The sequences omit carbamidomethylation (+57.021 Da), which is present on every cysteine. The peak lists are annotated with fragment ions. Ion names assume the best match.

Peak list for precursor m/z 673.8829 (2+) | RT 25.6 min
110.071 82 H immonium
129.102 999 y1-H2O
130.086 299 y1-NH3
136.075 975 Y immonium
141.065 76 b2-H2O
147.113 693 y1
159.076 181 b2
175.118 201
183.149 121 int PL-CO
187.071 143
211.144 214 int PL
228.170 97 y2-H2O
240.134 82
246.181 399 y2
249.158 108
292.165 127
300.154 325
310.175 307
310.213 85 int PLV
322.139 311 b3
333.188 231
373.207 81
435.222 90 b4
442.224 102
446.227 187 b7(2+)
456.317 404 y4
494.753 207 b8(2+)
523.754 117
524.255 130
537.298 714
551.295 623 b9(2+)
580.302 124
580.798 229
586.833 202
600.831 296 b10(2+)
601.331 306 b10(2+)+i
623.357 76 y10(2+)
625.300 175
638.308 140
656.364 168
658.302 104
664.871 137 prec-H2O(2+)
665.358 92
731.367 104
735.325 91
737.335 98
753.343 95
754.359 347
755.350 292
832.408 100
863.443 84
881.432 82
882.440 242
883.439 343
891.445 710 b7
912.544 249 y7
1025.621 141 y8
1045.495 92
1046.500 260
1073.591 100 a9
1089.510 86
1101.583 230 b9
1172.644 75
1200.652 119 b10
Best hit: TGYIYRHPLVK, probability 99%
Modifications: none
Monoisotopic mass: 1345.7507 Da
Matched intensity: 57%
Cleavages seen: 8 of 10
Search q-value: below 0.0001
Stretches of unproven order: Y5-H7

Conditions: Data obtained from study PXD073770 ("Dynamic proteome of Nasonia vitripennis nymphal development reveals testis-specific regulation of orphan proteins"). The sample was taken from Nasonia vitripennis. Enzyme used for proteolysis: trypsin. The data come from Q Exactive HF.